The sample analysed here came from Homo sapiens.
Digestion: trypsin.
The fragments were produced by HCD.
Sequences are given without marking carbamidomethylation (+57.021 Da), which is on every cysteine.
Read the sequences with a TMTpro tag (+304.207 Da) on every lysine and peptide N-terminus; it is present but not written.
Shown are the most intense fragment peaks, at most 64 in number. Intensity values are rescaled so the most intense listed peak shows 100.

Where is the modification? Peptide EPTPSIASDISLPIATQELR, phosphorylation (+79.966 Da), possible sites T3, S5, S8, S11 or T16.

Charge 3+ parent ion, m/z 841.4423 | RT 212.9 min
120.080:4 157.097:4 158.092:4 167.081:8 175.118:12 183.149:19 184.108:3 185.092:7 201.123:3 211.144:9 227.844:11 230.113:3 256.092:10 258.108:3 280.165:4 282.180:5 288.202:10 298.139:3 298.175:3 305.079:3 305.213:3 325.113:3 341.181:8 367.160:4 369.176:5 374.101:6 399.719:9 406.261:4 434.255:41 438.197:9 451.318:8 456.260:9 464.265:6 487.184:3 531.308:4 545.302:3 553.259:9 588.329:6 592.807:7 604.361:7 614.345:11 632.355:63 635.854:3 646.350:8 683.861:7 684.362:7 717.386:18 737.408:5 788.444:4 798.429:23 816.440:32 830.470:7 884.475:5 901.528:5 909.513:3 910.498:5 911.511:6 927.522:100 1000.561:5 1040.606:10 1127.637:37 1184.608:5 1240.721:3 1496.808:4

The location is S8: EPTPSIAS(ph)DISLPIATQELR. The evidence from b5 at 816.440 and b7 at 1000.561 fits S8 and not S5. Looking at y10 at 1127.637 and y11 at 1240.721, the match is with S8, not with S11. Judged by b3 at 632.355, b5 at 816.440 and b7 at 1000.561, the fit is to S8 and not to T3.

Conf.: 90%
Runners-up: EPTPS(ph)IASDISLPIATQELR, probability 10%
Identified fragments (top candidate): 157.097 = int. PS-CO, 158.092 = y1-NH3, 167.081 = int. PS-H2O, 175.118 = y1, 183.149 = int. LP-CO, 185.092 = int. PS, 201.123 = int. SI, 211.144 = int. LP, 230.113 = int. TQ, 258.108 = int. QE, 280.165 = int. PSI-H2O, 282.180 = int. PIA, 288.202 = y2, 298.175 = int. PSI, 305.213 = whole tag, 406.261 = a1, 434.255 = b1, 464.265 = y8^2, 531.308 = b2, 545.302 = y4, 604.361 = a3, 614.345 = b3-H2O, 632.355 = b3, 646.350 = y5, 717.386 = y6, 788.444 = a5, 798.429 = b5-H2O, 816.440 = b5, 830.470 = y7, 909.513 = y8-H2O, 910.498 = y8-NH3, 911.511 = b6-H2O, 927.522 = y8, 1000.561 = b7, 1040.606 = y9, 1127.637 = y10, 1184.608 = b9-H3PO4, 1240.721 = y11